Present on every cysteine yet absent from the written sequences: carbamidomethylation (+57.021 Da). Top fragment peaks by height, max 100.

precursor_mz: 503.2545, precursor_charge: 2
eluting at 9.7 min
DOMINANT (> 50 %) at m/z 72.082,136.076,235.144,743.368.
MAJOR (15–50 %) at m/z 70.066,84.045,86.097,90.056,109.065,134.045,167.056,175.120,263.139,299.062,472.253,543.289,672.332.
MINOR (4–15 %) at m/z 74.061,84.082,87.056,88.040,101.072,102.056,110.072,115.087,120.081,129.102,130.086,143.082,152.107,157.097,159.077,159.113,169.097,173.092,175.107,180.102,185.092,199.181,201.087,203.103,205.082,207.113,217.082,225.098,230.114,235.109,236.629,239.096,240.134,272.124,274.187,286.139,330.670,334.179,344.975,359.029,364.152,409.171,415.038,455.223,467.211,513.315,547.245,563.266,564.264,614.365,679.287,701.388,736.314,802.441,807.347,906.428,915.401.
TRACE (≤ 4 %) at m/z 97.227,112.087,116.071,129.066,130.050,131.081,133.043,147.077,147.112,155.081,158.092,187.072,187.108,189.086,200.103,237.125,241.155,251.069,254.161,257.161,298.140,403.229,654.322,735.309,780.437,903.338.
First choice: VYAEAPAER
Match probability: 0.99
PTMs: none; Chemical formula: C44H68N12O15; Precursor error: +1.7 ppm; Share of listed intensity explained: 55%; Bond coverage: 6 of 8; Protein's organism: Myxococcus xanthus; Precursor neutral mass: 1004.494 Da; Order not fixed by the main ion series: P6-E8
Labelled peaks:
- P immonium, 70.066
- V immonium, 72.082
- E-H2O immonium, 84.045
- E immonium, 102.056
- R-NH3 immonium, 112.087
- Y immonium, 136.076
- y1-NH3+, 158.092
- AP internal, 169.097
- AE-CO internal, 173.092
- y1+, 175.120
- AE internal, 201.087
- YA-CO internal, 207.113
- YA internal, 235.109
- a2+, 235.144
- y4++, 236.629
- APA internal, 240.134
- b2+, 263.139
- AEA internal, 272.124
- EAP internal, 298.140
- b3+, 334.179
- YAE internal, 364.152
- y4-NH3+, 455.223
- y4+, 472.253
- y5+, 543.289
- y6-H2O+, 654.322
- y6+, 672.332
- y7+, 743.368
- y8+, 906.428

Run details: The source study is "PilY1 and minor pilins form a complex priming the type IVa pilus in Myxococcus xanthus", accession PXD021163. Source organism: Myxococcus xanthus DK 1622. Sample conditions: strain: DK1622 derivative. For digestion, trypsin was used. The instrument in this experiment was Q Exactive.